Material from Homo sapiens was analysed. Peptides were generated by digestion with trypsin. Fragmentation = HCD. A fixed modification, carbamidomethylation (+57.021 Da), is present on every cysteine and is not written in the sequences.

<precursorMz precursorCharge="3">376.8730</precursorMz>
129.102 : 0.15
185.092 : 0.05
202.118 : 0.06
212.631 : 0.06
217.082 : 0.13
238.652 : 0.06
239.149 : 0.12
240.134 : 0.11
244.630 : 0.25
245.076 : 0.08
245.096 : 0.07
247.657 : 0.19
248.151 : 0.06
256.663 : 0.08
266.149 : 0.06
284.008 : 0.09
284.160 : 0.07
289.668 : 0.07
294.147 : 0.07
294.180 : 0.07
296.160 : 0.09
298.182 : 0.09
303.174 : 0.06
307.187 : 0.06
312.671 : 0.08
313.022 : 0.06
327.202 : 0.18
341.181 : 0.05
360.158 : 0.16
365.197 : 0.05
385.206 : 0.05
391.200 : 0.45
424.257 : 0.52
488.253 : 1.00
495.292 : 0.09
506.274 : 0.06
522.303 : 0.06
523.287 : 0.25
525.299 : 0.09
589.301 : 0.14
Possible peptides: {"QKPSVTPPM[Oxidation]K": "probable, 90%"}
Elemental formula: C49H85N13O15S
Theoretical neutral mass: 1127.6009 Da
Intensity explained: 71%
Bond coverage: 4 of 9
Protein match: Serine-rich single-pass membrane protein 1 (SSMEM1, Q8WWF3)
Measured neutral mass: 1127.597 Da
Annotated peaks: {"y1-H2O": 129.10, "int PS": 185.09, "y4-CH4SO^2+": 212.63, "b2-H2O": 239.15, "b2-NH3": 240.13, "y4^2+": 244.63, "int PM[Oxidation]": 245.10, "int PSV-H2O": 266.15, "int PSV": 284.16, "y2": 294.15, "int TPP": 296.16, "b6-NH3^2+": 312.67, "y3-CH4SO": 327.20, "int PSVT": 385.21, "y3": 391.20, "y4-CH4SO": 424.26, "y4": 488.25, "b5-H2O": 522.30, "b5-NH3": 523.29, "y5-CH4SO": 525.30, "y5": 589.30}